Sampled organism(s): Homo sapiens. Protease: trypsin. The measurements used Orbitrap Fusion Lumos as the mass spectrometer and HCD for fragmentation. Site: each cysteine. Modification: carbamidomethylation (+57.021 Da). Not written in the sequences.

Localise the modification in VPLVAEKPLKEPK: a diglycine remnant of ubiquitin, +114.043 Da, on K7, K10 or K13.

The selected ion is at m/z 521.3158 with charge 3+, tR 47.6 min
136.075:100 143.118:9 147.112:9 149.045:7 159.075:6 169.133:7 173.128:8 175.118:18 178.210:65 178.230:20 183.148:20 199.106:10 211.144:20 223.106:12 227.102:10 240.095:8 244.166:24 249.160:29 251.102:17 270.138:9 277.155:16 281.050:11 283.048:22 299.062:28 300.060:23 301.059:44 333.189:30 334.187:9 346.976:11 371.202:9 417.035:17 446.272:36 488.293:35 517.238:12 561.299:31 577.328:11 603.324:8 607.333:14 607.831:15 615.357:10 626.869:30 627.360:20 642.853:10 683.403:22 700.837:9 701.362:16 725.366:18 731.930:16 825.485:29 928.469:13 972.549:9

The modification sits at K10, so the peptide is VPLVAEKPLK(gg)EPK. The observation of y4 at 615.357 and y6 at 825.485 is consistent with K10 and inconsistent with K7. The fragment evidence, y1 at 147.112 and y2 at 244.166, agrees with K10 but not with K13.

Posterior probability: 0.90
Other possibilities: VPLVAEKPLKEPK(gg) (0.05)
Fragment matches, assuming the first:
147.112 → y1
169.133 → a2
244.166 → y2
488.293 → y12+++
577.328 → y9++
615.357 → y4
626.869 → y10++
683.403 → y11++
731.930 → y12++
825.485 → y6